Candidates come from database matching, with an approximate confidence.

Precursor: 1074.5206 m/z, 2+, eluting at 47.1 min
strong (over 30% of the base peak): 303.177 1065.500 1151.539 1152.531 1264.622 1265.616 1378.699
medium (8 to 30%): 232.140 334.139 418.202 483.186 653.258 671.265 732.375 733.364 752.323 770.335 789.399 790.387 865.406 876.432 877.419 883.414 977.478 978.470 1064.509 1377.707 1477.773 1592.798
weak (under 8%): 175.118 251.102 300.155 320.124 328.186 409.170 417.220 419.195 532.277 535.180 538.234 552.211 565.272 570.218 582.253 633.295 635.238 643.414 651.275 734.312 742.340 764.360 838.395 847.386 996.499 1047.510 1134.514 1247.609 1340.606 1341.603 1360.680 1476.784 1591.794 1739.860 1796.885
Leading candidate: TSYGFDVLLSSTSGPAFN[Deamidated]AGR (confidence 98%)
Formula: C95H142N24O33
Monoisotopic mass: 2147.0171 Da
Intensity explained: 70%
Bonds covered: 17 of 20
Residues whose order the peaks leave open: T1-Y3, P15-A16
Annotation: y1 (175.118); y2 (232.140); internal SY (251.102); y3 (303.177); internal GFD (320.124); internal DVL (328.186); b3-H2O (334.139); b4 (409.170); y4 (418.202); internal GFDV (419.195); internal YGFD (483.186); b5-H2O (538.234); y5 (565.272); b6-H2O (653.258); b6 (671.265); y7 (733.364); a7 (742.340); b7-H2O (752.323); b7 (770.335); y8 (790.387); b8-H2O (865.406); y9 (877.419); b8 (883.414); y10 (978.470); b9 (996.499); y11 (1065.500); y12-H2O (1134.514); y12 (1152.531); y13-H2O (1247.609); y13 (1265.616); y14-H2O (1360.680); y14 (1378.699); y15 (1477.773); y16 (1592.798); y17 (1739.860); y18 (1796.885)

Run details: organism=Nicotiana benthamiana. Experimental condition: material: leaf; treatment: biotin labelling; time: 2 h; extract: streptavidin enrichment of biotinylated proteins. Protein cleavage by trypsin. How were the spectra acquired? On Q Exactive, using HCD.